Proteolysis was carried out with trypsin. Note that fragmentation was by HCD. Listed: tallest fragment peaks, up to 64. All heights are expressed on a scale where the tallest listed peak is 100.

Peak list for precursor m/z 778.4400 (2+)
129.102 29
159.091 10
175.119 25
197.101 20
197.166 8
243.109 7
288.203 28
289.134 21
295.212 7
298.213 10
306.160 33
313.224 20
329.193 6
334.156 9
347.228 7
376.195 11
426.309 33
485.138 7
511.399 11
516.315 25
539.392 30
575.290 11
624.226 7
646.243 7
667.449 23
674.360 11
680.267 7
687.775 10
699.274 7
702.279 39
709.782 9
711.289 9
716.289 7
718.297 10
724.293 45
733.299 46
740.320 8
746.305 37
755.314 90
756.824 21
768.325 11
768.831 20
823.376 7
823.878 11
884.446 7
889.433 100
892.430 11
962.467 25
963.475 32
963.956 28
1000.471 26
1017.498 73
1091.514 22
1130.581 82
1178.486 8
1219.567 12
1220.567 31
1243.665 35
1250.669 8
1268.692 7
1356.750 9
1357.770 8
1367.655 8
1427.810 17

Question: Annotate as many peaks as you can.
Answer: 175.119 (y1), 288.203 (y2), 295.212 (b3-H2O), 298.213 (internal ALL), 313.224 (b3), 426.309 (b4), 511.399 (a5), 516.315 (y4), 539.392 (b5), 667.449 (b6), 889.433 (y8), 1000.471 (y9-NH3), 1017.498 (y9), 1130.581 (y10), 1243.665 (y11), 1250.669 (b12-H2O), 1268.692 (b12), 1356.750 (y12)

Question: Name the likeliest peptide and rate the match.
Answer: {"KALLIQGSNDVEIR": "99%"}

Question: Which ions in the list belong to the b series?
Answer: b3, b4, b5, b6 and b12.

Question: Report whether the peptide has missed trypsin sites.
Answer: 1 left uncut: after K1.

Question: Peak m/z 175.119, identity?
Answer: Peak m/z 175.119 -> y1: the last residue (R), charge 1+.